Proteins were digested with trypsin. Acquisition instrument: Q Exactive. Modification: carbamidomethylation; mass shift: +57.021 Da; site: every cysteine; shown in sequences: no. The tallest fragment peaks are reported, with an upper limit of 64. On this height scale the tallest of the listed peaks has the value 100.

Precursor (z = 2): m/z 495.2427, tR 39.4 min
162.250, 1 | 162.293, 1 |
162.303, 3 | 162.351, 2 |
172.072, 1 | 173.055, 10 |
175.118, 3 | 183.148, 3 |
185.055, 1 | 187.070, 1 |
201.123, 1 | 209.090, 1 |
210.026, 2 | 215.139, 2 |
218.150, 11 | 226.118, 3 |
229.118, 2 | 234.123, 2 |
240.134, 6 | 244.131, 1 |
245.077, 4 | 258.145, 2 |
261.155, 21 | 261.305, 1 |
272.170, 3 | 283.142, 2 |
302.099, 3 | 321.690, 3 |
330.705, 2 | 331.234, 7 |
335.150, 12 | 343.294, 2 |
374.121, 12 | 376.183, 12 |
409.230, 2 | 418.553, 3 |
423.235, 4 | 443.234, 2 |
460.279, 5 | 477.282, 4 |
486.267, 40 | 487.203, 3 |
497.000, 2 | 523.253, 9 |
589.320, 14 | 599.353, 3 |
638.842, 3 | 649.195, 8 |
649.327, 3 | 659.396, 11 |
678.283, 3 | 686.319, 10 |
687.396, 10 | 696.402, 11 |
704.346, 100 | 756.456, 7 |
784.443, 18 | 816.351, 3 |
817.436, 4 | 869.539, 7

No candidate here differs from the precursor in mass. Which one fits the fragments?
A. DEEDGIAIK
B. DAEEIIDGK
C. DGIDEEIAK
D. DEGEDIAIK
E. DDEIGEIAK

C, that is, DGIDEEIAK. A count of matched b and y ions gives 3 for A, 1 for B, 7 for C, 3 for D and 3 for E.

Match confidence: 99%
Interpreted peaks:
y2+: 218.15
y3+: 331.23
y4+: 460.28
y5+: 589.32
y6+: 704.35
y7+: 817.44
b2+: 173.06
y2-NH3+: 201.12
a3+: 258.15
internal DEE: 374.12
internal IDEE: 487.20